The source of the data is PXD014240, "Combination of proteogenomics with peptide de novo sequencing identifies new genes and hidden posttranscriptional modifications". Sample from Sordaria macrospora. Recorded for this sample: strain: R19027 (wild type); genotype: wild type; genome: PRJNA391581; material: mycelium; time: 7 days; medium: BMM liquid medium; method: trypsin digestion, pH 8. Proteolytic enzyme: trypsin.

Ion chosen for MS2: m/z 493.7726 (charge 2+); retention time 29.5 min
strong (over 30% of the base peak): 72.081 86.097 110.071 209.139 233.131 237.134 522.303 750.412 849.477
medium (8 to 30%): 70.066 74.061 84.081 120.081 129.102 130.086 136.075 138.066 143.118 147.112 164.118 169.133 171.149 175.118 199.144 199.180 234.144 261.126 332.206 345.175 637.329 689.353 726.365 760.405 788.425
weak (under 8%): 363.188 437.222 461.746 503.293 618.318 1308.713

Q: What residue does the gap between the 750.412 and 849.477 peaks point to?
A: With a residue mass of 99.068, valine (V) matches the gap of 99.065.

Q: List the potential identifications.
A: HVLDYALR
Confidence: high, 99%

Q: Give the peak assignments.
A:
209.139 a2
750.412 y6
110.071 immonium H
86.097 immonium L/I
237.134 b2
72.081 immonium V
522.303 y4
849.477 y7
175.118 y1
136.075 immonium Y
637.329 y5
332.206 b3-H2O

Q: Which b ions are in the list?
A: b2.